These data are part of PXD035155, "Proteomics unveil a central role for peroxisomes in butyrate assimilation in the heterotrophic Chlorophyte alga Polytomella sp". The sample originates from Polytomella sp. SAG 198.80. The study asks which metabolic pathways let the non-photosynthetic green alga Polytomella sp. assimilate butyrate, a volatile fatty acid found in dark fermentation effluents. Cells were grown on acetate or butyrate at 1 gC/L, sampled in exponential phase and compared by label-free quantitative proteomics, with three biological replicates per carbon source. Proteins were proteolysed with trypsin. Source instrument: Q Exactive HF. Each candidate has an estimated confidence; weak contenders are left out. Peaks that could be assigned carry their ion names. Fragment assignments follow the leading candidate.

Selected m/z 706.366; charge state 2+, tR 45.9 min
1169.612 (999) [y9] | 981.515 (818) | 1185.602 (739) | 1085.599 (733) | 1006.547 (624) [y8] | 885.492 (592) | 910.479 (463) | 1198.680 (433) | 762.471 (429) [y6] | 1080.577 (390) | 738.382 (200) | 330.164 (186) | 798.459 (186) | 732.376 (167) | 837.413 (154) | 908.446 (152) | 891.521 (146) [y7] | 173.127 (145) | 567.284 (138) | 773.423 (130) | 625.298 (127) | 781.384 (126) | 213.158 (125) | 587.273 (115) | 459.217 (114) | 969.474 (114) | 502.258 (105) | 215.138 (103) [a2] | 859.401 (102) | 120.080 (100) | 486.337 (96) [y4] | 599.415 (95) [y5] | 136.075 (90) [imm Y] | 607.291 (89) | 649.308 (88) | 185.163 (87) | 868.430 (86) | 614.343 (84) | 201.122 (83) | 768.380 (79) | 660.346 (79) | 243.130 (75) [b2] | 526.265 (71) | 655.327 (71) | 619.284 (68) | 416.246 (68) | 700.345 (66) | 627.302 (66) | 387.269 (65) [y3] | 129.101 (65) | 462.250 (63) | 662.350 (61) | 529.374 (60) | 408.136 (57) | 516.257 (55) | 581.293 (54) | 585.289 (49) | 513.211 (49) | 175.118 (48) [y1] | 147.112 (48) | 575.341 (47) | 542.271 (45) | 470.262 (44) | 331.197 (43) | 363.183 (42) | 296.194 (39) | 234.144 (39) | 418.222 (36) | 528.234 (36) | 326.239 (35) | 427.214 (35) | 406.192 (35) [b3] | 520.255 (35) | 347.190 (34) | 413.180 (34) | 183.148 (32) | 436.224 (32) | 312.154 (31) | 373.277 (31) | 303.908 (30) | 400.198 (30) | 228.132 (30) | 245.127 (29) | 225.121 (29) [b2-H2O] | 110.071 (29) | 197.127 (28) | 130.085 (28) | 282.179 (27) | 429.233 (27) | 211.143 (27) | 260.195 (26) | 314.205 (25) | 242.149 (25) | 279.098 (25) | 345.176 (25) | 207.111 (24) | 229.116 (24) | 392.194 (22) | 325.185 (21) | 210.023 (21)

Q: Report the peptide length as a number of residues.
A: 11 residues.

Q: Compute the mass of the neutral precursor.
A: Evaluating 2 × (m/z − 1.00728) gives 1410.717 Da.

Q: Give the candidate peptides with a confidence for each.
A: ELYDEYLVIVR
Confidence in the match: 90%
Other possibilities: none